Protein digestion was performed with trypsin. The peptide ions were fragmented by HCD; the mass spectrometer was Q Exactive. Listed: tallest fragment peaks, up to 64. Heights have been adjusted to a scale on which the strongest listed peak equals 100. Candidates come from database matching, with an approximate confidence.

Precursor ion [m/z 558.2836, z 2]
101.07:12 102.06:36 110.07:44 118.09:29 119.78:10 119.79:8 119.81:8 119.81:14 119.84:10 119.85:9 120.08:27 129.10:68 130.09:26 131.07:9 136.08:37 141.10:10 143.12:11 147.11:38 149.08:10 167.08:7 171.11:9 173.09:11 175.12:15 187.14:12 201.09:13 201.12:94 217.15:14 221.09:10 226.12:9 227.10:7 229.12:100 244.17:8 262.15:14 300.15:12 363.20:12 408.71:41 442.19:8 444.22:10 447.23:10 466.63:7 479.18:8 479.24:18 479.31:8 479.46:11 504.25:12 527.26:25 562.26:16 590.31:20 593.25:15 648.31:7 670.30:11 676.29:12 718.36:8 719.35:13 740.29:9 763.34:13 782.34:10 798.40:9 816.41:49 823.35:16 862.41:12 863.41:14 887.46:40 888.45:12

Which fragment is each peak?
147.11 (y1+); 590.31 (y5+); 719.35 (y6+); 816.41 (y7+); 408.71 (y7++); 887.46 (y8+); 444.22 (y8++); 229.12 (b2+); 300.15 (b3+); 129.10 (y1-H2O+); 130.09 (y1-NH3+); 798.40 (y7-H2O+); 201.12 (a2+); 442.19 (int(PETN)); 670.30 (int(PETNID)); 102.06 (imm E)

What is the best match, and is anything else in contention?
VEAPETNIDK
Estimated probability: 0.99

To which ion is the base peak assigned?
mz=229.12; ion=b2+; description=the first 2 residues (VE), charge 1+

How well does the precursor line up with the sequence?
The deviation from the calculated m/z of 558.2826 is +1.8 ppm.